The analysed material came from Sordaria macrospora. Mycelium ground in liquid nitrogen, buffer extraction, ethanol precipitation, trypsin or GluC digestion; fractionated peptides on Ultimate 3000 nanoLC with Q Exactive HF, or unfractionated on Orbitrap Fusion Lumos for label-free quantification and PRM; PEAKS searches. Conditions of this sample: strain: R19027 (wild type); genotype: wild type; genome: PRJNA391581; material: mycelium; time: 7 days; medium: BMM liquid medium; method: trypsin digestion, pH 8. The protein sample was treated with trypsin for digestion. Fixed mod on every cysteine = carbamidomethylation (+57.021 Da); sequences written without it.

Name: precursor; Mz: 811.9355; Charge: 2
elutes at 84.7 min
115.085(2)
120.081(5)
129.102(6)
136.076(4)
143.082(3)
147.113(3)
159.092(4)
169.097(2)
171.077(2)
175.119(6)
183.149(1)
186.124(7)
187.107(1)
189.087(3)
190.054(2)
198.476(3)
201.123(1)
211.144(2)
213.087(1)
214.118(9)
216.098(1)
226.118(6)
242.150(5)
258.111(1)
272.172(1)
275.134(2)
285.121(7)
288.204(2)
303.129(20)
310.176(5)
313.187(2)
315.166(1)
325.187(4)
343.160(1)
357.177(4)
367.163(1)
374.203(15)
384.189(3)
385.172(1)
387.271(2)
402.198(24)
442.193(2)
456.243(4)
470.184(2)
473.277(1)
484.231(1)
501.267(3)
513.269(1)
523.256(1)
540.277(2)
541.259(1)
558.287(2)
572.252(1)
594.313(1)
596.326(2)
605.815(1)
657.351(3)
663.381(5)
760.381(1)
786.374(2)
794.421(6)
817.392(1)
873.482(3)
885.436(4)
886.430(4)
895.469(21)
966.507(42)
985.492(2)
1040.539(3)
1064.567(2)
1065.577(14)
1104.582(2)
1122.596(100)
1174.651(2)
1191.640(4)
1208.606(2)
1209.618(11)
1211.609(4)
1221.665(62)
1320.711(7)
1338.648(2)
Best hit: STNVVGVATMFEVLR
Chance of being right: 99%
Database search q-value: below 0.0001; Observed mass: 1621.856 Da
What each peak is:
175.119 → y1
288.204 → y2
387.271 → y3
663.381 → y5
794.421 → y6
895.469 → y7
966.507 → y8
1065.577 → y9
1122.596 → y10
1221.665 → y11
189.087 → b2
303.129 → b3
402.198 → b4
501.267 → b5
558.287 → b6
657.351 → b7
1104.582 → y10-H2O
171.077 → b2-H2O
285.121 → b3-H2O
384.189 → b4-H2O
385.172 → b4-NH3
540.277 → b6-H2O
541.259 → b6-NH3
275.134 → a3
374.203 → a4
186.124 → int. NV-CO
214.118 → int. NV
216.098 → int. TN
313.187 → int. NVV
315.166 → int. TNV
120.081 → F immonium